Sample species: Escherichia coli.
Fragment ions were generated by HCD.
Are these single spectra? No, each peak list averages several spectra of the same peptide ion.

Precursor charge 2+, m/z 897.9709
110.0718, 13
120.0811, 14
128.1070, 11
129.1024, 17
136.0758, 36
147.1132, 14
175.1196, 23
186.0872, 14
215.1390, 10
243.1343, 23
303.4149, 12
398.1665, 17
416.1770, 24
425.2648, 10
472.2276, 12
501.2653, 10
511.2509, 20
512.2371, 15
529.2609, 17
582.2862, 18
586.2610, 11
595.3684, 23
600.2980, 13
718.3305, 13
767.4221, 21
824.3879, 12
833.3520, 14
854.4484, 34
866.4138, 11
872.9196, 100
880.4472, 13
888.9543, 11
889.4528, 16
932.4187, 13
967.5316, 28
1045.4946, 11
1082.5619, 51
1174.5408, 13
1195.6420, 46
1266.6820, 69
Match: ETANIALDLSGDGLHLR
Chance of being right: 99%
Monoisotopic mass: 1793.9272 Da | Share of listed intensity explained: 58%
Peak assignments: immonium H = 110.0718; y1 = 175.1196; AN internal = 186.0872; b4-H2O = 398.1665; b4 = 416.1770; y3 = 425.2648; a5 = 501.2653; b5-H2O = 511.2509; b5-NH3 = 512.2371; b5 = 529.2609; b6-H2O = 582.2862; y5 = 595.3684; b6 = 600.2980; y7 = 767.4221; y8 = 854.4484; prec-H2O(2+) = 888.9543; prec-NH3(2+) = 889.4528; y9 = 967.5316; y10 = 1082.5619; y11 = 1195.6420; y12 = 1266.6820